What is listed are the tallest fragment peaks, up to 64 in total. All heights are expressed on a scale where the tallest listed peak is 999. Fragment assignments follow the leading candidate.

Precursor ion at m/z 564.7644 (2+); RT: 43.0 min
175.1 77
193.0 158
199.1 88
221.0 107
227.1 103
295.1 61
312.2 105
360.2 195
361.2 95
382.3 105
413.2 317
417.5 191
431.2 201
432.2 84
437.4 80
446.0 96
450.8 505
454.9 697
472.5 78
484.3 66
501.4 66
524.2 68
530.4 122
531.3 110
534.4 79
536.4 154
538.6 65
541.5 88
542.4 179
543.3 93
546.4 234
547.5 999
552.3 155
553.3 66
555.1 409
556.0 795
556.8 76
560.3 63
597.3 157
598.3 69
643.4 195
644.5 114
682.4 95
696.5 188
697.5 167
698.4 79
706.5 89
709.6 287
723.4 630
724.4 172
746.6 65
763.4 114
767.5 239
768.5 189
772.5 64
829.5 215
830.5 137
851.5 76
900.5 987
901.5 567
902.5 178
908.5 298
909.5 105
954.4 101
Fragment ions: y1 +R at 175.1; y2 +H at 312.2; y3 +T at 413.2; y4 +F at 560.3; y5 +Y at 723.4; y6 +Q at 851.5; y7 +G at 908.5; y7^2+ at 454.9; y8^2+ +Y at 536.4; b2 +GY at 221.0; b8 at 954.4; y2-NH3 at 295.1; a2 at 193.0; precursor-H2O^2+ at 556.0; y5 isotope at 724.4; y7 isotope at 909.5
What it could be:
#1 GYGQYFTHR	99%
Modified residues: none
Elemental formula: C52H69N15O14
Precursor error: -0.5 ppm
Matched intensity: 31%
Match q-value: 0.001
Precursor neutral mass: 1127.514 Da
Stretches of unproven order: none

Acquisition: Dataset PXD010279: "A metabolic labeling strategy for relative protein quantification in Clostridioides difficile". Sample source (organism): Clostridioides difficile 630. Experimental condition: strain: 630Δerm; material: cells; extract: cytosolic protein fraction; medium: brain heart infusion (BHI) complex medium; time: late exponential phase; internal standard: 15N-labelled cells grown on 15N-CDCM. Digestion: trypsin. The fragmentation method was CID, and the measurements were made on LTQ Orbitrap Velos. MS2 resolution: low (0.5 m/z tolerance).